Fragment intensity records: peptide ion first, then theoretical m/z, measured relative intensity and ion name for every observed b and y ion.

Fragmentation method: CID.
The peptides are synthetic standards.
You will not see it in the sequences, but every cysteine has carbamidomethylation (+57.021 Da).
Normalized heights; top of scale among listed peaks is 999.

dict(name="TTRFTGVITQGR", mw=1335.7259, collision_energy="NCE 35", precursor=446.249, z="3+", mz=[175.119, 180.106, 180.603, 203.103, 231.127, 232.140, 287.669, 304.164, 337.203, 359.204, 360.199, 365.714, 382.208, 416.238, 438.751, 461.247, 489.274, 489.772, 506.272, 553.304, 567.823, 574.331, 581.814, 607.320, 618.346, 664.341, 673.399, 730.421, 763.410, 831.468, 876.494, 977.541, 978.537], abundance=[55, 1, 9, 8, 146, 119, 659, 16, 53, 54, 345, 42, 541, 41, 474, 999, 273, 273, 9, 131, 119, 440, 16, 27, 40, 82, 25, 18, 588, 4, 100, 6, 3], ann=["y1", "b3^2", "y3^2", "b2", "y4^2", "y2", "y5^2", "b5^2", "y6^2", "b3", "y3", "y7^2", "b7^2", "y8^2", "b8^2", "y4", "b9^2", "y9^2", "b4", "b10^2", "y10^2", "y5", "b11^2", "b5", "y11^2", "b6", "y6", "y7", "b7", "y8", "b8", "b9", "y9"])

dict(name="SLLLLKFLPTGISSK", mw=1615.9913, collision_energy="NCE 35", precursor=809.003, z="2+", mz=[234.145, 314.207, 321.177, 345.195, 408.273, 427.292, 434.261, 464.815, 475.271, 491.282, 513.341, 539.319, 540.376, 592.330, 592.376, 595.861, 652.403, 668.471, 689.383, 692.434, 708.945, 765.487, 802.467, 815.539, 928.623, 949.535, 1025.676, 1077.630, 1126.723, 1183.745, 1190.714, 1296.829, 1303.798, 1383.861, 1416.882, 1470.893], abundance=[4, 208, 85, 2, 17, 214, 18, 7, 13, 35, 23, 63, 178, 49, 49, 47, 116, 54, 733, 26, 206, 148, 230, 114, 376, 999, 34, 659, 24, 37, 278, 108, 61, 27, 14, 62], ann=["y2", "b3", "y3", "y7^2", "b7^2", "b4", "y4", "b8^2", "y9^2", "y5", "b9^2", "y10^2", "b5", "y6", "b11^2", "y11^2", "y12^2", "b6", "y7", "b13^2", "y13^2", "y14^2", "y8", "b7", "b8", "y9", "b9", "y10", "b10", "b11", "y11", "b12", "y12", "b13", "y13", "b14"])

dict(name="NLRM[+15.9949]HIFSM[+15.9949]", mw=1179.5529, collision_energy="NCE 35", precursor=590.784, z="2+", mz=[166.053, 228.134, 253.085, 266.139, 384.235, 391.211, 399.170, 400.154, 464.745, 477.220, 508.261, 513.238, 531.271, 533.762, 650.297, 668.330, 781.414, 797.332, 928.482, 953.433, 1015.514, 1066.517], abundance=[32, 10, 427, 31, 97, 214, 5, 598, 479, 262, 774, 248, 149, 120, 38, 281, 999, 52, 413, 104, 272, 28], ann=["y1", "b2", "y2", "b4^2", "b3", "b6^2", "y6^2", "y3", "b7^2", "y7^2", "b8^2", "y4", "b4", "y8^2", "y5", "b5", "b6", "y6", "b7", "y7", "b8", "y8"])

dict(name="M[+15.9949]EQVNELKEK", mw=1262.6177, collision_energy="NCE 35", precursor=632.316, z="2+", mz=[276.155, 277.085, 404.250, 405.144, 430.248, 494.277, 494.742, 504.212, 517.334, 558.798, 559.263, 618.255, 646.377, 747.298, 760.420, 859.488, 860.382, 987.547, 988.477, 1116.589, 1117.519], abundance=[280, 260, 274, 559, 16, 273, 273, 308, 434, 62, 97, 89, 156, 248, 999, 836, 523, 657, 390, 61, 298], ann=["y2", "b2", "y3", "b3", "y7^2", "y8^2", "b8^2", "b4", "y4", "y9^2", "b9^2", "b5", "y5", "b6", "y6", "y7", "b7", "y8", "b8", "y9", "b9"])

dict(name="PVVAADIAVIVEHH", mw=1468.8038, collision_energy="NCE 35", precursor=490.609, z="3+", mz=[147.071, 156.077, 197.128, 261.127, 293.136, 296.197, 317.669, 367.203, 367.234, 402.722, 422.178, 438.271, 459.264, 516.777, 521.247, 552.296, 553.298, 587.814, 634.331, 637.349, 657.874, 666.382, 686.883, 733.399, 737.419, 804.436, 836.488, 917.520, 949.572, 1032.547, 1048.640, 1103.584, 1174.621, 1177.683], abundance=[1, 44, 147, 18, 34, 50, 102, 182, 182, 87, 151, 19, 68, 32, 548, 65, 221, 201, 514, 999, 162, 160, 243, 208, 359, 97, 206, 10, 40, 5, 3, 5, 2, 6], ann=["y2^2", "y1", "b2", "y4^2", "y2", "b3", "y5^2", "y6^2", "b4", "y7^2", "y3", "b5", "y8^2", "y9^2", "y4", "y10^2", "b6", "y11^2", "y5", "y12^2", "b13^2", "b7", "y13^2", "y6", "b8", "y7", "b9", "y8", "b10", "y9", "b11", "y10", "y11", "b12"])

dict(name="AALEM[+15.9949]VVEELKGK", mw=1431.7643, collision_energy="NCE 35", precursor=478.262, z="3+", mz=[143.081, 147.113, 204.134, 223.160, 256.166, 287.682, 332.229, 352.203, 385.208, 401.737, 445.313, 451.271, 524.789, 532.244, 574.356, 589.310, 615.326, 631.312, 643.837, 645.852, 681.371, 703.398, 730.380, 802.467, 859.423, 901.535, 988.466, 1048.571, 1101.550], abundance=[18, 1, 4, 3, 15, 4, 3, 9, 6, 13, 7, 18, 60, 5, 9, 154, 1, 14, 2, 999, 116, 16, 5, 4, 2, 2, 2, 1, 1], ann=["b2", "y1", "y2", "y4^2", "b3", "y5^2", "y3", "y6^2", "b4", "y7^2", "y4", "y8^2", "y9^2", "b5", "y5", "y10^2", "b11^2", "b6", "b12^2", "y11^2", "y12^2", "y6", "b7", "y7", "b8", "y8", "b9", "y9", "b10"])

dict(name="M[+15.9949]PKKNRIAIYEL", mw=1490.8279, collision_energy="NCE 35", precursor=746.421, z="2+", mz=[245.095, 261.145, 373.190, 386.218, 424.208, 439.261, 442.760, 478.279, 501.285, 534.821, 537.292, 560.330, 608.329, 615.328, 616.353, 624.377, 672.904, 680.874, 721.413, 771.429, 877.514, 884.513, 955.551, 991.557, 1068.635, 1119.652, 1231.698, 1247.747, 1344.800, 1360.741], abundance=[16, 15, 28, 3, 74, 5, 6, 69, 25, 353, 48, 65, 28, 132, 538, 898, 111, 999, 18, 32, 50, 75, 96, 232, 176, 290, 35, 87, 14, 2], ann=["b2", "y2", "b3", "b6^2", "y3", "y7^2", "b7^2", "b8^2", "b4", "b9^2", "y4", "y9^2", "y5", "b5", "b10^2", "y10^2", "y11^2", "b11^2", "y6", "b6", "y7", "b7", "b8", "y8", "b9", "y9", "b10", "y10", "y11", "b11"])

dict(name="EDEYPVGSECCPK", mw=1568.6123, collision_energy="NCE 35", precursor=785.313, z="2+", mz=[244.166, 245.077, 374.119, 404.196, 419.165, 468.699, 517.226, 537.183, 564.227, 598.757, 634.235, 663.279, 693.269, 720.792, 733.304, 780.302, 790.325, 837.323, 877.357, 936.391, 1006.400, 1033.444, 1166.431, 1196.507, 1325.550, 1326.461, 1423.514, 1440.577], abundance=[7, 8, 75, 12, 1, 2, 231, 86, 43, 124, 15, 20, 63, 2, 79, 5, 2, 394, 19, 48, 11, 999, 10, 49, 5, 20, 1, 1], ann=["y2", "b2", "b3", "y3", "y7^2", "y8^2", "y9^2", "b4", "y4", "y10^2", "b5", "y11^2", "y5", "y12^2", "b6", "y6", "b7", "y7", "b8", "y8", "b9", "y9", "b10", "y10", "y11", "b11", "b12", "y12"])

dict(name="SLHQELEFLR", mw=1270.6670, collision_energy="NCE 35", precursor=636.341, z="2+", mz=[201.123, 288.203, 298.145, 338.182, 339.203, 419.209, 435.271, 466.241, 467.753, 492.743, 536.283, 549.285, 564.314, 592.825, 595.283, 677.398, 708.367, 806.441, 837.410, 934.499, 984.479, 1071.558, 1097.563], abundance=[4, 12, 2, 60, 8, 2, 66, 39, 14, 3, 999, 5, 65, 29, 59, 97, 36, 180, 49, 283, 21, 36, 27], ann=["b2", "y2", "b5^2", "b3", "y5^2", "b7^2", "y3", "b4", "y7^2", "b8^2", "y8^2", "b9^2", "y4", "y9^2", "b5", "y5", "b6", "y6", "b7", "y7", "b8", "y8", "b9"])